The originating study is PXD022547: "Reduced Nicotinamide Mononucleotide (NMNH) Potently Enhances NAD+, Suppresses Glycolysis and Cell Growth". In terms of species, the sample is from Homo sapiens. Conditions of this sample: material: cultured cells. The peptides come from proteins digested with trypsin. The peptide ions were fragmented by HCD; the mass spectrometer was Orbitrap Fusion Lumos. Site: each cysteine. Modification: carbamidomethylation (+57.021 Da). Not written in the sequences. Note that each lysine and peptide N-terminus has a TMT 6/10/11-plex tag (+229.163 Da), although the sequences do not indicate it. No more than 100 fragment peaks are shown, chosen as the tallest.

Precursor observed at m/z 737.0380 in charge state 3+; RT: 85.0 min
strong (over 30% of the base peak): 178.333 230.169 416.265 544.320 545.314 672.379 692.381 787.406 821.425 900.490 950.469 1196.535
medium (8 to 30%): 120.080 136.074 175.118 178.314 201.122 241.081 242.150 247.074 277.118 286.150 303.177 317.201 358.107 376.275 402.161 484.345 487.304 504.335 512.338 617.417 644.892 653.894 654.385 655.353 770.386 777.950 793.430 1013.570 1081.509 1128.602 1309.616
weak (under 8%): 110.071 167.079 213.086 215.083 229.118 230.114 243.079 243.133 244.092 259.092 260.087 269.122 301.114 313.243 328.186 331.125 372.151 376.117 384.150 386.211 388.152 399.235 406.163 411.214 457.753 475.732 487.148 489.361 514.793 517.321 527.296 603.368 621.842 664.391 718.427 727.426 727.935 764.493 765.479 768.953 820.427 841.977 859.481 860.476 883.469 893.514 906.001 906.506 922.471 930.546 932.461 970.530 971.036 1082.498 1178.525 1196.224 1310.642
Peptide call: SVEFEEMDILDQGALQR
Reliability: 0.99
Formula: C92[13C]4H154N23[15N]O33S
Monoisotopic mass: 2208.0935 Da
Backbone bonds with an ion: 13 of 16
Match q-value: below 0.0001
Taxon: Homo sapiens
Observed mass: 2208.092 Da
Order taken from the database: V2-E3, G13-L15
Fragment assignments: 1196.535 (b8), 787.406 (y7), 950.469 (b6), 545.314 (b3), 821.425 (b5), 900.490 (y8), 672.379 (y6), 230.169 (intact tag), 692.381 (b4), 544.320 (y5), 120.080 (immonium F), 655.353 (y6-NH3), 175.118 (y1), 1128.602 (y10), 303.177 (y2), 201.122 (internal-VE-CO), 1013.570 (y9), 247.074 (internal-MD), 793.430 (a5), 286.150 (y2-NH3), 1081.509 (b7), 358.107 (internal-EMD-H2O), 317.201 (b1), 1309.616 (b9), 242.150 (internal-LQ), 277.118 (internal-EF), 241.081 (internal-EE-H2O), 770.386 (y7-NH3), 922.471 (a6), 301.114 (internal-DQG), 517.321 (a3), 932.461 (b6-H2O), 244.092 (internal-DQ), 1178.525 (b8-H2O), 259.092 (internal-EE), 372.151 (internal-DQGA), 406.163 (internal-EFE), 883.469 (y8-NH3), 376.117 (internal-EMD), 664.391 (a4), 388.152 (internal-EFE-H2O), 399.235 (y3-NH3), 229.118 (internal-VE)